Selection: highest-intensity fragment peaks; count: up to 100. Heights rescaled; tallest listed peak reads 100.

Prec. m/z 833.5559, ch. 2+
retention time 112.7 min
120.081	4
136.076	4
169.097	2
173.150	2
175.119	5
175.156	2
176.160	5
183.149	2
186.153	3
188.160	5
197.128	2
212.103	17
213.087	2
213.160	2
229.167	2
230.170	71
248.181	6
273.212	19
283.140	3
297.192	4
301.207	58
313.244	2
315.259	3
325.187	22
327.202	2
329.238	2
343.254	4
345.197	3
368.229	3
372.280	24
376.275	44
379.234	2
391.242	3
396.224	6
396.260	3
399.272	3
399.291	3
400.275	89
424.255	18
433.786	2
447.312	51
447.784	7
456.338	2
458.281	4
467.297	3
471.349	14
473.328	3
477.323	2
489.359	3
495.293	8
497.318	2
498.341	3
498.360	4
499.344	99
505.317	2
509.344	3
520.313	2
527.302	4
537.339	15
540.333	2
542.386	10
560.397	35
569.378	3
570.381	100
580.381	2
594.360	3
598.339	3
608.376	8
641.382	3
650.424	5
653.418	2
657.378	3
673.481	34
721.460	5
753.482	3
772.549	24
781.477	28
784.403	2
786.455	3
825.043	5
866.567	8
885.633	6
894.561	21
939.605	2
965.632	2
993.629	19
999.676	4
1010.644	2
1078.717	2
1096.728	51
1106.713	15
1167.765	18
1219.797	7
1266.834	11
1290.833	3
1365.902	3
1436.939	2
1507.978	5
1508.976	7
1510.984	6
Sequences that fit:
1. [+229.1629]-AVVAPNIVLIAK[+229.1629] - high
Modifications: a TMT 6/10/11-plex tag on the N-terminus and a TMT 6/10/11-plex tag on K12; Intensity explained: 83%; Bond coverage: 11 of 11; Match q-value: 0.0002
What each peak is:
y1	376.275
y2	447.312
y3	560.397
y4	673.481
y5	772.549
y6	885.633
y7	999.676
y8	1096.728
y9	1167.765
y10	1266.834
y11	1365.902
b1	301.207
b2	400.275
b3	499.344
b4	570.381
b6	781.477
b7	894.561
b8	993.629
b9	1106.713
b10	1219.797
b11	1290.833
y3-H2O	542.386
a1	273.212
a2	372.280
a3	471.349
a6	753.482
a7	866.567
a8	965.632
a9	1078.717
p-NH3++	825.043
int. AP	169.097
int. PN	212.103
int. IV	213.160
int. APN	283.140
int. PNI	325.187
int. NIV	327.202
int. APNI	396.224
int. PNIV	424.255
int. PNIVL	537.339
int. PNIVLI	650.424
cleaved tag	230.170

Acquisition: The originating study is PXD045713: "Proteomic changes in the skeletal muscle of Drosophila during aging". The sample was taken from Drosophila melanogaster. Recorded for this sample: run type: fraction series; strain: w1118; material: thorax (skeletal muscle), male; mixed conditions: age 1 week and 8 weeks; fraction: 14. enzyme=trypsin. The peptide ions were fragmented by HCD; the mass spectrometer was Orbitrap Fusion.